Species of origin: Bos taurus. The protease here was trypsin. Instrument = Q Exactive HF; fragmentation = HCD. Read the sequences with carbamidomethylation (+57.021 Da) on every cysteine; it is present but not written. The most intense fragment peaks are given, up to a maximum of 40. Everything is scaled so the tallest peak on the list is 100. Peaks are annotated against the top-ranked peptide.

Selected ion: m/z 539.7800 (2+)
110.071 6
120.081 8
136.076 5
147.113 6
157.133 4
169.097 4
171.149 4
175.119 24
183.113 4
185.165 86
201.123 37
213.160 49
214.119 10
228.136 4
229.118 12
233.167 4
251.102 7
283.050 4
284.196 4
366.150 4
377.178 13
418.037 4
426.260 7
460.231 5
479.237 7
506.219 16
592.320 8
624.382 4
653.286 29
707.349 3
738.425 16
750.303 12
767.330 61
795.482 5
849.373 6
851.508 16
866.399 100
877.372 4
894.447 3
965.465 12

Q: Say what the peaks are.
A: y7 at 866.399 | a2 at 185.165 | y6 at 767.330 | b2 at 213.160 | y5 at 653.286 | y1 at 175.119 | y4 at 506.219 | y3 at 377.178 | y8 at 965.465 | y6-NH3 at 750.303 | internal VN at 214.119 | immonium F at 120.081 | y7-NH3 at 849.373

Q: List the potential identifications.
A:
  LVVNFESDR, probability 99%
Further peaks fit a co-eluting peptide: DLLNNHILK, 2+, precursor 540.31. Ions: y1 at 147.113 | b2 at 229.118 | y5 at 624.382 | b6 at 707.349 | y6 at 738.425 | y7 at 851.508